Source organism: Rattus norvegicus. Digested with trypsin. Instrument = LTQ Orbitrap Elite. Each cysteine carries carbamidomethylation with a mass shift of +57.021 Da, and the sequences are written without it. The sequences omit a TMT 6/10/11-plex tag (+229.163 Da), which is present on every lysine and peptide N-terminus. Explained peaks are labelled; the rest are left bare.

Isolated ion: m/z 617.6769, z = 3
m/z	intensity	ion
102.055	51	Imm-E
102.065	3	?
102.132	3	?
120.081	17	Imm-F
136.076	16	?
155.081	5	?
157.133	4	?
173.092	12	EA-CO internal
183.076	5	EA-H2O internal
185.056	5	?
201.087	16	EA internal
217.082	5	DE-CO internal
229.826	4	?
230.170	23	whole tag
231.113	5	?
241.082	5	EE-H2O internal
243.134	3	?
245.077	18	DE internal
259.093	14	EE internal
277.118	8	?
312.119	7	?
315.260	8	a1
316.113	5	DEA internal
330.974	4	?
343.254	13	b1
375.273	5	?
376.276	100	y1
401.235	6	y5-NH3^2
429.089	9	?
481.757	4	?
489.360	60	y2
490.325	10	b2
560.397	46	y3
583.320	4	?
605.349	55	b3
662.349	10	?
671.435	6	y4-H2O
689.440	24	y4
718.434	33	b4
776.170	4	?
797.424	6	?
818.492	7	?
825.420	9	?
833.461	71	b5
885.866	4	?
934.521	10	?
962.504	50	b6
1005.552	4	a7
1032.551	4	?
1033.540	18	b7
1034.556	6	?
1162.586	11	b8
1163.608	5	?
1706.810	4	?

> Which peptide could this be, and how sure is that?
1. IFDIDEAEEAIK (confidence 99%)

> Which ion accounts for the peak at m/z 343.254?
The peak at m/z 343.254 is assigned to b1, which represents the first residue (I), charge 1+.